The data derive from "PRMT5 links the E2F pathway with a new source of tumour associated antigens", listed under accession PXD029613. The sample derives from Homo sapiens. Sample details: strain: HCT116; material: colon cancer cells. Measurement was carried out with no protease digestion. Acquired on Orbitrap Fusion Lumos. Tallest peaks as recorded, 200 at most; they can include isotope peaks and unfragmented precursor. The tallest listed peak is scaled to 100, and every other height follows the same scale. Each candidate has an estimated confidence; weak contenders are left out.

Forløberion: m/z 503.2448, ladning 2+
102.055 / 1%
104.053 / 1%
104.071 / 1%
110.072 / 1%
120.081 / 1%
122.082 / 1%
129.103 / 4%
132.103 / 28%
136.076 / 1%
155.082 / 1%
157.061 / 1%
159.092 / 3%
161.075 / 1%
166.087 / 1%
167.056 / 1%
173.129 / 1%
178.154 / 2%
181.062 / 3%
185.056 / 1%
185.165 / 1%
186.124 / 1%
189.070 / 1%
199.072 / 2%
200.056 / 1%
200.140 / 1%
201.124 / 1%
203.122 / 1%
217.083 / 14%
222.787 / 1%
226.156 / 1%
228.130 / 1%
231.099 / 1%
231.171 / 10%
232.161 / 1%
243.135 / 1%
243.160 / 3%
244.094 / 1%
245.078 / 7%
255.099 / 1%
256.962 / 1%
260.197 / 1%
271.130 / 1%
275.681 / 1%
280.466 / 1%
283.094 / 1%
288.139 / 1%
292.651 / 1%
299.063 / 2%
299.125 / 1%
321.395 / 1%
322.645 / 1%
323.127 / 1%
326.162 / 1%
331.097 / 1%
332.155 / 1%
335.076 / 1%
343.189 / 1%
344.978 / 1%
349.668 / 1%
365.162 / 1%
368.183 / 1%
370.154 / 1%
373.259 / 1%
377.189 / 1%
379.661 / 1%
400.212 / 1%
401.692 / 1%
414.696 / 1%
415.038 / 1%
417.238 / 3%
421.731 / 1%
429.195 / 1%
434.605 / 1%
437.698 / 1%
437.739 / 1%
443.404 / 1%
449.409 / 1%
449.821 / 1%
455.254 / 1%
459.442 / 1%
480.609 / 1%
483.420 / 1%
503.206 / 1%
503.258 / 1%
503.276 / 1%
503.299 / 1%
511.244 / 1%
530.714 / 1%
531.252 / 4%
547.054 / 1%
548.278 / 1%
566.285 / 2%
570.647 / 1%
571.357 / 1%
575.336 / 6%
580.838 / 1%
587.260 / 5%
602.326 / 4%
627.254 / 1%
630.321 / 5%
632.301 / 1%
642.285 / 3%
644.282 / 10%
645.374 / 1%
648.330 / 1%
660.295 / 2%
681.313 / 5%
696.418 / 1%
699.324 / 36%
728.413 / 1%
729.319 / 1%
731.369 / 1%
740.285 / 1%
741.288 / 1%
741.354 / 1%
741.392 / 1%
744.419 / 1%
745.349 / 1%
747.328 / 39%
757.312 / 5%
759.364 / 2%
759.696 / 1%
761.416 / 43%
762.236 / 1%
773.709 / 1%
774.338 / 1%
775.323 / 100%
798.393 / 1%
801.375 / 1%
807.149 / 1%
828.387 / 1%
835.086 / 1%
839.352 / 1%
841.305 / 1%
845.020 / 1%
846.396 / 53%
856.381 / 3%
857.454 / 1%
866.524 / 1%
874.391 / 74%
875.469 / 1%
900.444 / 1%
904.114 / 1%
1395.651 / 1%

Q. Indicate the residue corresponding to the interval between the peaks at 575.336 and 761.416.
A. The gap is 186.080, which matches tryptophan (W), residue mass 186.079.

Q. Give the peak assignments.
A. 132.10 = y1 +L | 231.17 = y2 +V | 575.34 = y5 +RGM | 761.42 = y6 +W | 245.08 = b2 +DE | 587.26 = b4 +WR | 644.28 = b5 +G | 322.65 = b5^2+ | 775.32 = b6 +M | 874.39 = b7 +V | 437.70 = b7^2+ | 627.25 = b5-NH3 | 757.31 = b6-H2O | 856.38 = b7-H2O | 217.08 = a2 | 747.33 = a6 | 846.40 = a7 | 161.08 = GM-CO internal | 189.07 = GM internal | 288.14 = GMV internal | 343.19 = WR internal | 400.21 = WRG internal | 531.25 = WRGM internal | 102.06 = E immonium | 104.05 = M immonium | 159.09 = W immonium

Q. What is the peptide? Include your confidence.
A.
1. DEWRGMVL (99%)

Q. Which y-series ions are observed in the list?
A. y1, y2, y5 and y6.

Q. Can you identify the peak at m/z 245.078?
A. m/z 245.078 is identified as b2, representing the first 2 residues (DE), charge 1+.

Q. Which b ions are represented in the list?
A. b2, b4, b5, b6 and b7.

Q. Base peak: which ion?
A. The peak at m/z 775.323 comes from b6, that is, the first 6 residues (DEWRGM), charge 1+.